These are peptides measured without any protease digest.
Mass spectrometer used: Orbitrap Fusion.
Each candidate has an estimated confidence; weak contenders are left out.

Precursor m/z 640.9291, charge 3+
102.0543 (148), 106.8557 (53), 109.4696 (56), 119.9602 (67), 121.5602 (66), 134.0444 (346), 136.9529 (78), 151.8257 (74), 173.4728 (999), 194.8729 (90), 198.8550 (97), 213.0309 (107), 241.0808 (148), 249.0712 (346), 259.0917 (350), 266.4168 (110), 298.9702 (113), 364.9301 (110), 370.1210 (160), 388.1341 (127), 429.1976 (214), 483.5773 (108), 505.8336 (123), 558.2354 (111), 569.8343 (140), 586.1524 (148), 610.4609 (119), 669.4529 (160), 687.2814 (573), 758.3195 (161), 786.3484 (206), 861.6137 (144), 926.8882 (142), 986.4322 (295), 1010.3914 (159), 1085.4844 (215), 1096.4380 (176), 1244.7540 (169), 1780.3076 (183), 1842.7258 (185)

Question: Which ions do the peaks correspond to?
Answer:
| m/z | ion |
|---|---|
| 134.04 | y1 +D |
| 249.07 | y2 +D |
| 429.20 | b4 |
| 558.24 | b5 +E |
| 687.28 | b6 +E |
| 786.35 | b7 +V |
| 986.43 | b9 +AE |
| 370.12 | internal-EEE-H2O |
| 388.13 | internal-EEE |
| 102.05 | E immonium |

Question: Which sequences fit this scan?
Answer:
1) VAEEEEVAEVEEEEADD	0.99

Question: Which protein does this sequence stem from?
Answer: Amyloid-beta precursor protein (APP, P05067), residues 228 to 244.

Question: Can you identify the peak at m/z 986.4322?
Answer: m/z 986.4322 is b9: the first 9 residues (VAEEEEVAE), charge 1+.